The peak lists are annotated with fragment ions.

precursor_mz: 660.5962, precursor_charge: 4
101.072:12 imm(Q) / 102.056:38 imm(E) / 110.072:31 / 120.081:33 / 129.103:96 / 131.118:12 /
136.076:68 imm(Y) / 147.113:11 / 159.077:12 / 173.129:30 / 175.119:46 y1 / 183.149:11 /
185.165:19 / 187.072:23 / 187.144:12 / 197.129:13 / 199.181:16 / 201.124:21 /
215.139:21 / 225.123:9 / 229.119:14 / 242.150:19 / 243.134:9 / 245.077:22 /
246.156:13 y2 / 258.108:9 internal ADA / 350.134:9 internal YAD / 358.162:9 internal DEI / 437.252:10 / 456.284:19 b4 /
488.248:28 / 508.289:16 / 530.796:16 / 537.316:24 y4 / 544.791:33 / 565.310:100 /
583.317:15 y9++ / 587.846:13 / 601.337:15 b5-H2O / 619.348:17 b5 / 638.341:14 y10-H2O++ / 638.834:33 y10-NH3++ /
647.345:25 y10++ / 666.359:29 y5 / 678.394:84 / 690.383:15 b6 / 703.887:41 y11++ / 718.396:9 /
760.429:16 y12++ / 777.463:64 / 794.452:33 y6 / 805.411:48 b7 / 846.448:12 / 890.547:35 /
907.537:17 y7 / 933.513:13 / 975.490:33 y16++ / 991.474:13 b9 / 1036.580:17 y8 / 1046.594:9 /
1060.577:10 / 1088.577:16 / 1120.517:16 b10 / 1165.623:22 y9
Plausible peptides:
1) KVEVYADADEILQEEIKEYKAR: 99%
Elemental formula: C117H187N29O40 | Mass error: +2.5 ppm | Matched intensity: 42% | Bonds covered: 16 of 21 | Order not fixed by the main ion series: K1-V4, A8-D9, Y19-K20

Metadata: Organism: Homo sapiens. Digestion was done with trypsin. The peptide ions were fragmented by HCD.